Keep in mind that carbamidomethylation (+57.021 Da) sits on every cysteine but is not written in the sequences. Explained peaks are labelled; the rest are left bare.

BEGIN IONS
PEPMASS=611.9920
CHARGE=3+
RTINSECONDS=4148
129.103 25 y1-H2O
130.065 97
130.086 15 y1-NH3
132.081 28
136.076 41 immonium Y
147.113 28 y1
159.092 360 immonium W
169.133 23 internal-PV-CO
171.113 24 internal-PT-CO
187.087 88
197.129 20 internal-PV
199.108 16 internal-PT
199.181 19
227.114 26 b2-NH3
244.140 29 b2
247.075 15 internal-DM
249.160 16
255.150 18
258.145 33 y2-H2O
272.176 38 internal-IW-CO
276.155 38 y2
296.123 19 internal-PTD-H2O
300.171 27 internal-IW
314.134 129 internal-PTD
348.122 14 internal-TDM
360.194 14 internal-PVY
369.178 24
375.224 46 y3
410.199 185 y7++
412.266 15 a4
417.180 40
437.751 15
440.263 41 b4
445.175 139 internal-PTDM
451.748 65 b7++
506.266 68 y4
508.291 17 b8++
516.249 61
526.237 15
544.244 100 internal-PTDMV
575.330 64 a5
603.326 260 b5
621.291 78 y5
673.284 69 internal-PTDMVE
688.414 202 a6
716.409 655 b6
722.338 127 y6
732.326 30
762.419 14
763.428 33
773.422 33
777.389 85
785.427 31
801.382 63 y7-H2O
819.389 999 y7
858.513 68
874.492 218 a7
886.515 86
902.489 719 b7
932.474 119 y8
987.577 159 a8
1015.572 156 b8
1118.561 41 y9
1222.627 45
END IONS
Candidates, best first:
1. SRPVYIWLPTDMVEK - near certain, 99%
Modifications: none
Elemental formula: C85H132N20O23S
Theoretical neutral mass: 1832.9495 Da
Precursor mass error: +2.5 ppm
Explained intensity: 87%
Cleavages seen: 12 of 14
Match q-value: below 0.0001
Protein match: Pyruvate decarboxylase (SMACR_03488, A0A8S8ZJ11)
Organism: Sordaria macrospora
Residues whose order the peaks leave open: S1-R2, P3-V4

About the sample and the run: The sample analysed here came from Sordaria macrospora. Recorded for this sample: strain: R19027 (wild type); genotype: wild type; genome: PRJNA391581; material: mycelium; time: 7 days; medium: BMM liquid medium; method: trypsin digestion, pH 8. Digested with trypsin.